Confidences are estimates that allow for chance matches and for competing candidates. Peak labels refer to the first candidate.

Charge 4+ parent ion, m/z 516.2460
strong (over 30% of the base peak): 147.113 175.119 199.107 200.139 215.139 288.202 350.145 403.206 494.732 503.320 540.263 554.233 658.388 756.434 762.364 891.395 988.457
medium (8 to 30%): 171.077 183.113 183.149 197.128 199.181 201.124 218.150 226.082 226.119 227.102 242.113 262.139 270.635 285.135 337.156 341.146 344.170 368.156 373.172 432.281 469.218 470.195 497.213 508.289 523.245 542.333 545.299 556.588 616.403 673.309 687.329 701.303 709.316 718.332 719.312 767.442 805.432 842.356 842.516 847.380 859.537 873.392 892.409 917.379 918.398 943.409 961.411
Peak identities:
y1 +K 147.113
y2 +D 262.139
y6 762.364
y8 +PE 988.457
y8^2 494.732
b3 +ETH 368.156
b6 +FGF 719.312
b7 +Q 847.380
b8 +N 961.411
y3-H2O 373.172
y7-H2O 873.392
b3-H2O 350.145
b4-H2O 497.213
b5-H2O 554.233
b6-H2O 701.303
b8-H2O 943.409
internal-PEN 341.146
Top hit: ETHFGFQNIPENEKEDK [0.99]
Modifications: none
Chemical formula: C90H132N24O32
Bonds covered: 8 of 16
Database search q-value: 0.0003
Species: Mytilus edulis
Measured neutral mass: 2060.955 Da
Order not shown by the fragments: E1-H3, F4-F6, P10-E11, N12-E15

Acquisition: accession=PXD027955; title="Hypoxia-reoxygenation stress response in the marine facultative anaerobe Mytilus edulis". Sample species: Mytilus edulis. Experimental condition: material: digestive gland mitochondria; extract: phosphoprotein enrichment; treatment: hypoxia-reoxygenation (10 min anoxia, 15 min reoxygenation). Cleavage enzyme: trypsin. The experiment used Q Exactive as its mass spectrometer.